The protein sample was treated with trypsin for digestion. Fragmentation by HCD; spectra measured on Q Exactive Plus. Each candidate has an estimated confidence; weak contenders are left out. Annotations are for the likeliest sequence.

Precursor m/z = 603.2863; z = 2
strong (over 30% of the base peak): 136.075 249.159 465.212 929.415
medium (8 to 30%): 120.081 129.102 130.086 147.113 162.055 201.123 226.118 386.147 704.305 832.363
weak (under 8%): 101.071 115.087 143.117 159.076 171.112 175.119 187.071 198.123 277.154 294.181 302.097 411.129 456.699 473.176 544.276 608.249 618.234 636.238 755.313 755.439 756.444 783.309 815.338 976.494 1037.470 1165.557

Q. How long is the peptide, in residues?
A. 9 residues long.

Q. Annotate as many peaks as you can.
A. y1 +K at 147.113 | y2 +F at 294.181 | y4 +SY at 544.276 | y5 +C(cam) at 704.305 | y6 +Q at 832.363 | y7 +P at 929.415 | y7(2+) at 465.212 | b2 +YL at 277.154 | y1-18 at 129.102 | y1-17 at 130.086 | y6-17 at 815.338 | y7-17(2+) at 456.699 | a2 at 249.159 | int(PQ-28) at 198.123 | int(PQ) at 226.118 | int(PQC(cam)) at 386.147 | int(C(cam)SY) at 411.129 | int(PQC(cam)SY) at 636.238 | int(PQC(cam)SYF) at 783.309 | imm(Q) at 101.071 | imm(F) at 120.081 | imm(Y) at 136.075

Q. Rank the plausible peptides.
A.
1. YLPQC(cam)SYFK: very strong

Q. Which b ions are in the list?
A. b2.